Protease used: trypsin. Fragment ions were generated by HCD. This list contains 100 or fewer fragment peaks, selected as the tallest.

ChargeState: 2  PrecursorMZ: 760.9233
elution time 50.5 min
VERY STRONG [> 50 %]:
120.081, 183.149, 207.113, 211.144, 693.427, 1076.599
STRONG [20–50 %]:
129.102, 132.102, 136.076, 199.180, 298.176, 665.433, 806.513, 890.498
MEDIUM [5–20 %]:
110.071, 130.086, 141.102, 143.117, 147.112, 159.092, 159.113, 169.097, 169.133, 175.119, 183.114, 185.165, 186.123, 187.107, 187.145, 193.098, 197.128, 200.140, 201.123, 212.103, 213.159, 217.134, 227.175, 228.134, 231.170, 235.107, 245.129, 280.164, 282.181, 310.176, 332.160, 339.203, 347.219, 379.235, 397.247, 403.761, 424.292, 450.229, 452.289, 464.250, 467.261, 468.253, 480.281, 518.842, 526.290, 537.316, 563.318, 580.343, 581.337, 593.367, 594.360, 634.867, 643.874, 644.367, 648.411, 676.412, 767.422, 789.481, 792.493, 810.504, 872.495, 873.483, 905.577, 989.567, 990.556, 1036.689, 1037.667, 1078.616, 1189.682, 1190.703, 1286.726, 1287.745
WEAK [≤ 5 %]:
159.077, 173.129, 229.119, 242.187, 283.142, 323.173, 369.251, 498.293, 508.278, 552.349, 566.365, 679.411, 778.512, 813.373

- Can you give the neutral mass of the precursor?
  1519.832 Da, calculated as (m/z − 1.00728) × 2.

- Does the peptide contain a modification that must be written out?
  No modifications to list.

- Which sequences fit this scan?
  1. SFPLSVEPALGIYK, probability 0.99

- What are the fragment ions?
  207.113  a2
1076.599  y10
120.081  immonium F
129.102  y1-H2O
298.176  int(PLS)
136.076  immonium Y
890.498  y8
280.164  int(PLS-H2O)
310.176  y2
989.567  y9
480.281  y4
332.160  b3
235.107  b2
147.112  y1
1189.682  y11
339.203  int(PALG)
643.874  y12++
526.290  int(PLSVE)
130.086  y1-NH3
1286.726  y12
593.367  y5
872.495  y8-H2O
452.289  int(PALGI)
282.181  int(PAL)
397.247  int(PLSV)
634.867  y12-H2O++

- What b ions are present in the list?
  b2 and b3.

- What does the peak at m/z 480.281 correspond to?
  The ion at m/z 480.281 is y4, corresponding to the last 4 residues (GIYK), charge 1+.

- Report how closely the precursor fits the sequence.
  The calculated value is m/z 760.9216, and the resulting error is +2.2 ppm.

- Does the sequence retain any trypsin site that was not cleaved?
  No site was missed.